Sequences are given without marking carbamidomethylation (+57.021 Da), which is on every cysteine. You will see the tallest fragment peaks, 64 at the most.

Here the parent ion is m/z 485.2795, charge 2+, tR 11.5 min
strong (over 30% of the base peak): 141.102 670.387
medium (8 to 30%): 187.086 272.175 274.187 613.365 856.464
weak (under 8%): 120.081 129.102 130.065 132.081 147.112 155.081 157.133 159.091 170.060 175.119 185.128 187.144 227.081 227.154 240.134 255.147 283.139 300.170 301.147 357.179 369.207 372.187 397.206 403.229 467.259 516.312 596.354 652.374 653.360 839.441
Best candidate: LWGPLEVR (confident, 99%)
PTMs: none; Precursor error: +0.1 ppm; Precursor neutral mass: 968.544 Da
Annotated peaks: 175.119: y1, 274.187: y2, 403.229: y3, 516.312: y4, 613.365: y5, 670.387: y6, 856.464: y7, 300.170: b2, 652.374: y6-H2O, 653.360: y6-NH3, 839.441: y7-NH3, 272.175: a2, 155.081: internal-GP, 397.206: internal-GPLE, 159.091: imm W

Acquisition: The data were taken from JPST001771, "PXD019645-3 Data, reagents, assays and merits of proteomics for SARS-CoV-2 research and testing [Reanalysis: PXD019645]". Experimental condition: material: cells. The protease used was trypsin. Recorded on Orbitrap Fusion Lumos.